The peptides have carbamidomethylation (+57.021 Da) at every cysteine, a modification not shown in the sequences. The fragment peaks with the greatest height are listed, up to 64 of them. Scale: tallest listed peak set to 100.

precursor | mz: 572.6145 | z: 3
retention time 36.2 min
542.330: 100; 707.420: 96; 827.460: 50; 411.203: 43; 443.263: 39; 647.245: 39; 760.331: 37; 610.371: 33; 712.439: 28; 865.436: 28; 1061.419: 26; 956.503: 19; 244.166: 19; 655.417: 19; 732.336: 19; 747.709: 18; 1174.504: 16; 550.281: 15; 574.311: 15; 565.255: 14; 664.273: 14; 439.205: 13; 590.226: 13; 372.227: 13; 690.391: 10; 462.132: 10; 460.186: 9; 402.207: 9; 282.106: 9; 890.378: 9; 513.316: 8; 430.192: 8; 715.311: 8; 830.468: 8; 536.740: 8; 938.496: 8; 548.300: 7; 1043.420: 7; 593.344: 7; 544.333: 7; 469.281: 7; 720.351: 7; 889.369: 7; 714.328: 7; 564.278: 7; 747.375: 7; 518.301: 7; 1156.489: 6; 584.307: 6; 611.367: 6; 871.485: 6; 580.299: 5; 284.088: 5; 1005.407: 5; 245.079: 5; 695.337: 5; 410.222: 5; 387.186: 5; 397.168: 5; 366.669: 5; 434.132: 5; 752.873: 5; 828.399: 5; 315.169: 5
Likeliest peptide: GKDECGIEDGIVAGAPK 99%
Mods: only the fixed ones; Share of listed intensity explained: 50%
Labelled peaks: 244.166: y2, 245.079: internal DE, 372.227: y4, 430.192: b4, 443.263: y5, 460.186: internal ECGI, 462.132: internal DECG, 542.330: y6, 590.226: b5, 647.245: b6, 655.417: y7, 712.439: y8, 732.336: a7, 760.331: b7, 827.460: y9, 889.369: b8, 938.496: y10-H2O, 956.503: y10, 1043.420: b10-H2O, 1061.419: b10, 1156.489: b11-H2O, 1174.504: b11

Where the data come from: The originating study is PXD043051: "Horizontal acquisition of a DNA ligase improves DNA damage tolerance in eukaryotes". The sample derives from Adineta vaga. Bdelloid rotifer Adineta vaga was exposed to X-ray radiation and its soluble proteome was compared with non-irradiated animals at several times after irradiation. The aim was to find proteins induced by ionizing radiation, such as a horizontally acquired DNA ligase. The sample: material: whole animal soluble protein extract. Proteins were cut into peptides with trypsin. The data come from timsTOF Pro.